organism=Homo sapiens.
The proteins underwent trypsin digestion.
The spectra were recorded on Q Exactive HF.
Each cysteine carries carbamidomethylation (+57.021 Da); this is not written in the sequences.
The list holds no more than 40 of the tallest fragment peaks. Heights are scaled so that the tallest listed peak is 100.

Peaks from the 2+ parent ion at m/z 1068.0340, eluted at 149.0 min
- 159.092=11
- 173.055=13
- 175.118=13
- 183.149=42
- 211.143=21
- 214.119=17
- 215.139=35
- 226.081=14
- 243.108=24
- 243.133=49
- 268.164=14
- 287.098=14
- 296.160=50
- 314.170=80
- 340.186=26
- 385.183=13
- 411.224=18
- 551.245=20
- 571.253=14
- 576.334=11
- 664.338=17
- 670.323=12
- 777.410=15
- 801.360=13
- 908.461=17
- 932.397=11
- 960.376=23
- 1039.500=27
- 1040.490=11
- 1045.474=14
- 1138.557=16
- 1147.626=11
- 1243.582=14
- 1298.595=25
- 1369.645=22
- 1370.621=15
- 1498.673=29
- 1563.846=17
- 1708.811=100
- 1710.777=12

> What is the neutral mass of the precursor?
Computed: 2134.053 Da. Method: (m/z − 1.00728) × 2.

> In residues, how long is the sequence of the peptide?
19 residues.

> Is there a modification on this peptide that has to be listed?
No, nothing to report.

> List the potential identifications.
EIALPIEACVMMLLSEGMK (99%)

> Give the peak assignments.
{"internal-LP-CO": 183.149, "internal-LP": 211.143, "a(2)": 215.139, "b(2)": 243.133, "b(3)-H2O": 296.160, "b(3)": 314.170, "internal-PIE": 340.186, "internal-PIEA": 411.224, "y(5)": 551.245, "internal-PIEAC": 571.253, "y(6)": 664.338, "internal-PIEACV": 670.323, "y(7)": 777.410, "y(8)": 908.461, "y(9)": 1039.500, "y(10)": 1138.557, "y(11)": 1298.595, "y(12)": 1369.645, "y(13)": 1498.673, "y(15)": 1708.811}

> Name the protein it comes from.
Bargin (BARGIN, Q6ZT62), residues 296 to 314; it is shared, with other genes numbering 1.

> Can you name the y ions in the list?
y5, y6, y7, y8, y9, y10, y11, y12, y13 and y15.